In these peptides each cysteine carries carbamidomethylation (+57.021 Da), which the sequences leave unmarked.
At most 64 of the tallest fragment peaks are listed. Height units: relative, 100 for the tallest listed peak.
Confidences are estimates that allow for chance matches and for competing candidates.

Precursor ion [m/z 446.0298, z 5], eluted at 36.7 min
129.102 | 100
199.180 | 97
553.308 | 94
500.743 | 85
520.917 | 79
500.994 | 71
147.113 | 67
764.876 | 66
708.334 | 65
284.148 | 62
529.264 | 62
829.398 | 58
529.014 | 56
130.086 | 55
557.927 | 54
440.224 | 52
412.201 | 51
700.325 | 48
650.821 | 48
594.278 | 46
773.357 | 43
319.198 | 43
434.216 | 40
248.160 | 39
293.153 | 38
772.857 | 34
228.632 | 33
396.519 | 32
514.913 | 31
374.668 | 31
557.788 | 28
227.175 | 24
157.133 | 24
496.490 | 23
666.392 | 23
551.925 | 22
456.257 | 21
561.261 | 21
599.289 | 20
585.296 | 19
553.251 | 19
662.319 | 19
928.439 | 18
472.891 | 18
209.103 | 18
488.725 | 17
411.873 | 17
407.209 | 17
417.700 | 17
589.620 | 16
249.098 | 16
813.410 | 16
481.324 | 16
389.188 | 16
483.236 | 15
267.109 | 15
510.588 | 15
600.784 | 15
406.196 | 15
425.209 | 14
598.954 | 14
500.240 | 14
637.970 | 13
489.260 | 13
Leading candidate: LLAPRDMRHHADLDEHATK
Estimated confidence: 0.99
Mods: none
Calculated monoisotopic mass: 2225.1124 Da
Explained intensity: 38%
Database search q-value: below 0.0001
Taxon: Trichoplusia ni
Stretches of unproven order: A3-D6, M7-H10
Peak identities:
129.102 | 100 "y1-H2O"
199.180 | 97 "a2"
553.308 | 94 "?"
500.743 | 85 "?"
520.917 | 79 "y13³⁺"
500.994 | 71 "?"
147.113 | 67 "y1"
764.876 | 66 "?"
708.334 | 65 "?"
284.148 | 62 "y5-H2O²⁺"
529.264 | 62 "?"
829.398 | 58 "?"
529.014 | 56 "?"
130.086 | 55 "y1-NH3"
557.927 | 54 "?"
440.224 | 52 "internal APRD"
412.201 | 51 "?"
700.325 | 48 "y6"
650.821 | 48 "?"
594.278 | 46 "?"
773.357 | 43 "?"
319.198 | 43 "y3"
434.216 | 40 "?"
248.160 | 39 "y2"
293.153 | 38 "y5²⁺"
772.857 | 34 "?"
228.632 | 33 "y4²⁺"
396.519 | 32 "?"
514.913 | 31 "?"
374.668 | 31 "?"
557.788 | 28 "?"
227.175 | 24 "b2"
157.133 | 24 "?"
496.490 | 23 "?"
666.392 | 23 "b6"
551.925 | 22 "?"
456.257 | 21 "y4"
561.261 | 21 "?"
599.289 | 20 "?"
585.296 | 19 "y5"
553.251 | 19 "?"
662.319 | 19 "?"
928.439 | 18 "y8"
472.891 | 18 "?"
209.103 | 18 "?"
488.725 | 17 "?"
411.873 | 17 "?"
407.209 | 17 "y7²⁺"
417.700 | 17 "?"
589.620 | 16 "?"
249.098 | 16 "?"
813.410 | 16 "y7"
481.324 | 16 "?"
389.188 | 16 "?"
483.236 | 15 "?"
267.109 | 15 "?"
510.588 | 15 "?"
600.784 | 15 "?"
406.196 | 15 "?"
425.209 | 14 "internal MRH"
598.954 | 14 "?"
500.240 | 14 "y9²⁺"
637.970 | 13 "?"
489.260 | 13 "?"

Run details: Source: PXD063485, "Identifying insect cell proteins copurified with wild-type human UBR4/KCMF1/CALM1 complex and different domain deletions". The sample was sourced from Trichoplusia ni. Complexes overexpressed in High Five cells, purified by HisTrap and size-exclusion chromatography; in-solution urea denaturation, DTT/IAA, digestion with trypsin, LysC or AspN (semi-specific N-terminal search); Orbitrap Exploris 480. Sample conditions: strain: High Five cells; material: purified recombinant human UBR4/KCMF1/CALM1 complex with copurified insect proteins; extract: HisTrap affinity and size-exclusion purification. Protease for the digest: trypsin. Acquisition: HCD on Orbitrap Exploris 480.